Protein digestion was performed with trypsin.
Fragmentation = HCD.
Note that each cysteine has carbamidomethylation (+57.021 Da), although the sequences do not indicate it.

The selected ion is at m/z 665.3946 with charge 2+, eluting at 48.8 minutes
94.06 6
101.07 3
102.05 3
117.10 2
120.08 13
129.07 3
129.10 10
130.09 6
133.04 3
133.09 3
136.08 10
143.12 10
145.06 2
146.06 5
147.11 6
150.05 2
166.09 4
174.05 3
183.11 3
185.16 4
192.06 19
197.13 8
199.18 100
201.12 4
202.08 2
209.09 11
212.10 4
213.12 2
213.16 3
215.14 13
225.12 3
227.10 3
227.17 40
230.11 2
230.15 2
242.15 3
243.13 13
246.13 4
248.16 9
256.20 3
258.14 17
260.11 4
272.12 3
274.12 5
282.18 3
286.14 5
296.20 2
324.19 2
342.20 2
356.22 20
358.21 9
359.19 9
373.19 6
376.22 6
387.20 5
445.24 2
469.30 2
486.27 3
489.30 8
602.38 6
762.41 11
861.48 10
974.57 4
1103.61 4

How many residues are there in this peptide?
Length: 11 residues.

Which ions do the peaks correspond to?
147.11 -> y1, 248.16 -> y2, 376.22 -> y3, 489.30 -> y4, 602.38 -> y5, 762.41 -> y6, 861.48 -> y7, 974.57 -> y8, 1103.61 -> y9, 227.17 -> b2, 356.22 -> b3, 469.30 -> b4, 129.10 -> y1-H2O, 130.09 -> y1-NH3, 230.15 -> y2-H2O, 358.21 -> y3-H2O, 359.19 -> y3-NH3, 199.18 -> a2, 185.16 -> int(IV-CO), 212.10 -> int(QT-H2O), 213.16 -> int(IV), 215.14 -> int(IE-CO), 225.12 -> int(IE-H2O), 230.11 -> int(QT), 242.15 -> int(IQ), 243.13 -> int(IE), 246.13 -> int(CL-CO), 260.11 -> int(VC), 274.12 -> int(CL), 324.19 -> int(EIV-H2O), 342.20 -> int(EIV), 373.19 -> int(IVC), 387.20 -> int(CLI), 486.27 -> int(IVCL), 101.07 -> imm(Q), 102.05 -> imm(E), 133.04 -> imm(C(cam))

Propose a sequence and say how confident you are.
* LIEIVCLIQTK, confident, 99%

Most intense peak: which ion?
Identity of m/z 199.18: a2 - the first 2 residues (LI), charge 1+, minus CO.